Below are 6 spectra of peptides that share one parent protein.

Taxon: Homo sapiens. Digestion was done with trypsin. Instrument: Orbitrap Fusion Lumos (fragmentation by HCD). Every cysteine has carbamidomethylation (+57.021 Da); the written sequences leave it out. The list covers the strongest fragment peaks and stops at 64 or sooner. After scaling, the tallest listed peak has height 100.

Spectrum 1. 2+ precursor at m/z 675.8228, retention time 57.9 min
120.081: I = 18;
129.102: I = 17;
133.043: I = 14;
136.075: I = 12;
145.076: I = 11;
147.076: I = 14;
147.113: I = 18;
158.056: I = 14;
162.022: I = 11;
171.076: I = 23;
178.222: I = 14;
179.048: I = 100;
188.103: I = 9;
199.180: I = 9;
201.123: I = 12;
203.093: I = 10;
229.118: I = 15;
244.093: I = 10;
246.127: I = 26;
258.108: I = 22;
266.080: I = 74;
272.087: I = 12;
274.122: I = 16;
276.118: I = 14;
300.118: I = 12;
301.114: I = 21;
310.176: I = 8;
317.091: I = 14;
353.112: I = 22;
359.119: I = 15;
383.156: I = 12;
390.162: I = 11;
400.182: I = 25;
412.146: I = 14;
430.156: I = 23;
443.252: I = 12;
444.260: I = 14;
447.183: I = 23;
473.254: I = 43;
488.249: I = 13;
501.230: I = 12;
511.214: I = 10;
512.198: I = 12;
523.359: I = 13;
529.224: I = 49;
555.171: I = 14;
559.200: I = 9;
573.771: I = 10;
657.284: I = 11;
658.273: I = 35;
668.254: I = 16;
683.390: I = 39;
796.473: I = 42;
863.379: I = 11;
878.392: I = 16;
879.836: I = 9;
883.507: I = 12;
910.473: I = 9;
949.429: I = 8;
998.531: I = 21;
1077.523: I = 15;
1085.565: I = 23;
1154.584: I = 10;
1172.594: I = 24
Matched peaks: 179.048 [y1] | 266.080 [y2] | 353.112 [y3] | 555.171 [y5] | 668.254 [y6] | 878.392 [y8] | 949.429 [y9] | 1077.523 [y10] | 274.122 [b2] | 473.254 [b4] | 683.390 [b6] | 796.473 [b7] | 883.507 [b8] | 998.531 [b9] | 1085.565 [b10] | 1172.594 [b11] | 1154.584 [b11-H2O] | 133.043 [a1] | 246.127 [a2] | 201.123 [internal LS]
Best match: CLKAPILSDSSC (almost certain, 99%)

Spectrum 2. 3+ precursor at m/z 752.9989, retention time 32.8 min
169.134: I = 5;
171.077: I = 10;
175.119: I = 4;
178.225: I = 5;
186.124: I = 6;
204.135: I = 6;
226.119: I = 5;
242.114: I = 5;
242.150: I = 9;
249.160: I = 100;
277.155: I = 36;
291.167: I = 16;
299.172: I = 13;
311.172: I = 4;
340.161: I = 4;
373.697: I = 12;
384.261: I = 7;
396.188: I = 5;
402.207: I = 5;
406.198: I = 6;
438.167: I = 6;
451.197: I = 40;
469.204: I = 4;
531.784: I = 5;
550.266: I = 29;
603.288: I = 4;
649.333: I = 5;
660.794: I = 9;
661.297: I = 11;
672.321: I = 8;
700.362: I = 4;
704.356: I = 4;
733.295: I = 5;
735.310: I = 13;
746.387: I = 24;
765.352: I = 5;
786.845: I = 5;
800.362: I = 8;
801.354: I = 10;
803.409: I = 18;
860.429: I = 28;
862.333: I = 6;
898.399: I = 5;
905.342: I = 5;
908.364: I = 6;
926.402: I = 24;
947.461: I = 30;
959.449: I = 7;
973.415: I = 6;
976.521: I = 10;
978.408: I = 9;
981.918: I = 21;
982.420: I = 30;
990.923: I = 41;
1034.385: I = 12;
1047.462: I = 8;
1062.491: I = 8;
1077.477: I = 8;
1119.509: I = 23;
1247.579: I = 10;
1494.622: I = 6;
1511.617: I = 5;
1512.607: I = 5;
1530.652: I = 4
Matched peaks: 204.135 [y2] | 291.167 [y3] | 451.197 [y4] | 550.266 [y5] | 649.333 [y6] | 746.387 [y7] | 373.697 [y7++] | 803.409 [y8] | 402.207 [y8++] | 860.429 [y9] | 947.461 [y10] | 1062.491 [y11] | 1119.509 [y12] | 1247.579 [y13] | 1494.622 [y15] | 926.402 [y19++] | 990.923 [y20++] | 1047.462 [y21++] | 277.155 [b2] | 406.198 [b3] | 1511.617 [b15] | 186.124 [y2-H2O] | 981.918 [y20-H2O++] | 249.160 [a2] | 311.172 [internal GGPV] | 982.420 [y20-H2O++ isotope] | 1512.607 [b15 isotope]
Best match: YLEGGKDSCQGDSGGPVVCSGK (almost certain, 99%)

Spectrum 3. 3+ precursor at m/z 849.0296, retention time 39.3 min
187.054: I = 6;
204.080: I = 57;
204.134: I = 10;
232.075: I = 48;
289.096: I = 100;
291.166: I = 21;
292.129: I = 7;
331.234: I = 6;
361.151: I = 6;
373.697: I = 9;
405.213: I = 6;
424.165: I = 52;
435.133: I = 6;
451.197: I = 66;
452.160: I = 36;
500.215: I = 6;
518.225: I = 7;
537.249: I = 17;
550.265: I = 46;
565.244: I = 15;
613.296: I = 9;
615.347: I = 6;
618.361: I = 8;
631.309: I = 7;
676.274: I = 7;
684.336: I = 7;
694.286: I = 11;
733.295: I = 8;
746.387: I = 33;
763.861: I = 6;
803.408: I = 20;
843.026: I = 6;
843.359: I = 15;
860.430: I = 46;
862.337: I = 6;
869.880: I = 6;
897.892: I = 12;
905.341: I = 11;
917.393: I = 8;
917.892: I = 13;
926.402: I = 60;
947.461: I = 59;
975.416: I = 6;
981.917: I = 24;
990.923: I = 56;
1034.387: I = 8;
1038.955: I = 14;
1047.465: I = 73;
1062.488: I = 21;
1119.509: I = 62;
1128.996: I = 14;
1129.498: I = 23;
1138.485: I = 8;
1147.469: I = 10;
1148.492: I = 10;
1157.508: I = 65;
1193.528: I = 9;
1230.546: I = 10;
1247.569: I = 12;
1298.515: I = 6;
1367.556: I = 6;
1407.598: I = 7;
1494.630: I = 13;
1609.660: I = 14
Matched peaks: 204.134 [y2] | 291.166 [y3] | 451.197 [y4] | 550.265 [y5] | 746.387 [y7] | 373.697 [y7++] | 803.408 [y8] | 860.430 [y9] | 947.461 [y10] | 1062.488 [y11] | 1119.509 [y12] | 1247.569 [y13] | 1407.598 [y14] | 1494.630 [y15] | 1609.660 [y16] | 897.892 [y18++] | 926.402 [y19++] | 990.923 [y20++] | 1047.465 [y21++] | 1128.996 [y22++] | 1157.508 [y23++] | 232.075 [b2] | 289.096 [b3] | 452.160 [b4] | 565.244 [b5] | 694.286 [b6] | 1138.485 [b11] | 1298.515 [b12] | 1230.546 [y13-NH3] | 917.393 [y19-H2O++] | 917.892 [y19-NH3++] | 981.917 [y20-H2O++] | 1148.492 [y23-H2O++] | 676.274 [b6-H2O] | 733.295 [b7-H2O] | 204.080 [a2] | 424.165 [a4] | 537.249 [a5] | 843.026 [parent-H2O+++] | 843.359 [parent-NH3+++] | 292.129 [internal AGY] | 405.213 [internal AGYL] | 1129.498 [y22++ isotope]
Best match: CAGYLEGGKDSCQGDSGGPVVCSGK (almost certain, 99%)

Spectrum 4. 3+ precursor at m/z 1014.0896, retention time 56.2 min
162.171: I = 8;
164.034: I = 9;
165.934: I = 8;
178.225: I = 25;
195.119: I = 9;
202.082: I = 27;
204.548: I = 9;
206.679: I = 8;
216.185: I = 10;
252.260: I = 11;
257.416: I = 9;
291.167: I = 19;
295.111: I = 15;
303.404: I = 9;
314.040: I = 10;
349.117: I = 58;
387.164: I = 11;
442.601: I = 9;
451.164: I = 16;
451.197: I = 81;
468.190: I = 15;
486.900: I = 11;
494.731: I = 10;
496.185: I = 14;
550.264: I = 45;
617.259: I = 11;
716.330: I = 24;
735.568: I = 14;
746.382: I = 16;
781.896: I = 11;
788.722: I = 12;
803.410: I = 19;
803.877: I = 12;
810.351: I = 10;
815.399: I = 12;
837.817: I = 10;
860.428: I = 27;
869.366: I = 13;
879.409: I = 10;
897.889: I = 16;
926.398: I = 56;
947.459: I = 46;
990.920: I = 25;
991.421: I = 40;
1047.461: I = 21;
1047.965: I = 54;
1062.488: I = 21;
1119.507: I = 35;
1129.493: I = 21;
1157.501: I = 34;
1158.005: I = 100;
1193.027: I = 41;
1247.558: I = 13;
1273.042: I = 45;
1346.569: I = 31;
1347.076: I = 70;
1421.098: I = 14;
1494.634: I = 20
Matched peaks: 291.167 [y3] | 451.197 [y4] | 550.264 [y5] | 746.382 [y7] | 803.410 [y8] | 860.428 [y9] | 947.459 [y10] | 1062.488 [y11] | 1119.507 [y12] | 1247.558 [y13] | 1494.634 [y15] | 869.366 [y17++] | 897.889 [y18++] | 926.398 [y19++] | 990.920 [y20++] | 1047.461 [y21++] | 1157.501 [y23++] | 1193.027 [y24++] | 1273.042 [y25++] | 1346.569 [y26++] | 202.082 [b2] | 349.117 [b3] | 496.185 [b4] | 468.190 [a4] | 295.111 [internal M(+15.99)F] | 991.421 [y20++ isotope] | 1347.076 [y26++ isotope]
Best match: SNM(+15.99)FCAGYLEGGKDSCQGDSGGPVVCSGK (almost certain, 99%)

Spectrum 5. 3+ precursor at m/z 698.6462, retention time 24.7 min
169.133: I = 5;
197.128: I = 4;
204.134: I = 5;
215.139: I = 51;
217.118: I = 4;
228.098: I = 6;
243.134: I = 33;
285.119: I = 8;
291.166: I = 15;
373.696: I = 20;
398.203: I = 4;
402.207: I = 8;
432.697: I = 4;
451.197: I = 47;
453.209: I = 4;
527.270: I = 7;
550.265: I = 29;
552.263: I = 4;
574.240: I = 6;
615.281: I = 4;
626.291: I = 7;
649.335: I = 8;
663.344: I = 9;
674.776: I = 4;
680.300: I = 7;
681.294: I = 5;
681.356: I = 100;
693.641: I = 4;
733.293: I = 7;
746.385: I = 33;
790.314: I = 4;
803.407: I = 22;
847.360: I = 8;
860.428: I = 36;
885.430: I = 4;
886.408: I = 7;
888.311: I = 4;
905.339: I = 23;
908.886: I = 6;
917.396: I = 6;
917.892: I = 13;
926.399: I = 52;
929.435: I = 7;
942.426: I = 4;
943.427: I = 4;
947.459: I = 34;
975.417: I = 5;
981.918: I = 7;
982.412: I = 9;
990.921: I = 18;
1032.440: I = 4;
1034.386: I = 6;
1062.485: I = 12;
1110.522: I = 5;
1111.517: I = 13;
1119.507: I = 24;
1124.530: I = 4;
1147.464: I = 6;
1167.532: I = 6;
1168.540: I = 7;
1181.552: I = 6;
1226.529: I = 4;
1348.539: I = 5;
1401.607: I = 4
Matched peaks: 204.134 [y2] | 291.166 [y3] | 451.197 [y4] | 550.265 [y5] | 649.335 [y6] | 746.385 [y7] | 373.696 [y7++] | 803.407 [y8] | 402.207 [y8++] | 860.428 [y9] | 947.459 [y10] | 1062.485 [y11] | 1119.507 [y12] | 926.399 [y19++] | 990.921 [y20++] | 243.134 [b2] | 847.360 [b8] | 975.417 [b9] | 1032.440 [b10] | 1147.464 [b11] | 574.240 [b11++] | 1348.539 [b14] | 674.776 [b14++] | 615.281 [y13-H2O++] | 917.396 [y19-H2O++] | 917.892 [y19-NH3++] | 981.918 [y20-H2O++] | 982.412 [y20-NH3++] | 215.139 [a2] | 169.133 [internal PV-CO] | 197.128 [internal PV]
Best match: LEGGKDSCQGDSGGPVVCSGK (almost certain, 99%)

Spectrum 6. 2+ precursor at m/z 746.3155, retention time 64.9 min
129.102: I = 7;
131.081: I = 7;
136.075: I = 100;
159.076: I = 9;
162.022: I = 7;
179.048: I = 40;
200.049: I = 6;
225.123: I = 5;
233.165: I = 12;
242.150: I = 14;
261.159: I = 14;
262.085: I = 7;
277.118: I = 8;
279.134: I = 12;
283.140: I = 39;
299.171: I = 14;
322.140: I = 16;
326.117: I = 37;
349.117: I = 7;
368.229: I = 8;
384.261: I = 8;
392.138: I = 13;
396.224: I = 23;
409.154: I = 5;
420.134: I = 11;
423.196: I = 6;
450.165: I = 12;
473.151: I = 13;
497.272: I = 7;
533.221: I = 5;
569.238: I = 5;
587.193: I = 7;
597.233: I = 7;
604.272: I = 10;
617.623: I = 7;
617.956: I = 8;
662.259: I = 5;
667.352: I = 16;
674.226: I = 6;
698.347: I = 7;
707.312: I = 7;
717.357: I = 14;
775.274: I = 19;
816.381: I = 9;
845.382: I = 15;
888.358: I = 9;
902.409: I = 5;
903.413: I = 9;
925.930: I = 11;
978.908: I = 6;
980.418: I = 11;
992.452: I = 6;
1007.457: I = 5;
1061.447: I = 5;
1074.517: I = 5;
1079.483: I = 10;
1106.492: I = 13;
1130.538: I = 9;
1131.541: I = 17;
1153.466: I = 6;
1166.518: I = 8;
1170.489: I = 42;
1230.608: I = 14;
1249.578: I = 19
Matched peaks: 179.048 [y1] | 326.117 [y2] | 473.151 [y3] | 587.193 [y4] | 674.226 [y5] | 775.274 [y6] | 888.358 [y7] | 1170.489 [y10] | 159.076 [b2] | 322.140 [b3] | 604.272 [b6] | 717.357 [b7] | 1166.518 [b11] | 409.154 [y3-CH4SO] | 1106.492 [y10-CH4SO] | 1153.466 [y10-NH3] | 1249.578 [b12-CH4SO] | 131.081 [a2] | 242.150 [internal QI] | 262.085 [internal NM(+15.99)] | 283.140 [internal PGQ] | 299.171 [internal GQI] | 349.117 [internal SNM(+15.99)] | 396.224 [internal PGQI] | 450.165 [internal TSNM(+15.99)] | 497.272 [internal PGQIT] | 136.075 [imm(Y)]
Best match: SAYPGQITSNM(+15.99)FC (almost certain, 99%)

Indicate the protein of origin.
Serine protease 1 (PRSS1, P00760, Bos taurus).

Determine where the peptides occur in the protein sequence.
CLKAPILSDSSC (160-171), SAYPGQITSNMFC (173-185), SNMFCAGYLEGGKDSCQGDSGGPVVCSGK (181-209), CAGYLEGGKDSCQGDSGGPVVCSGK (185-209), YLEGGKDSCQGDSGGPVVCSGK (188-209), LEGGKDSCQGDSGGPVVCSGK (189-209).

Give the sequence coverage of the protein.
A total of 49 of 246 residues (20%).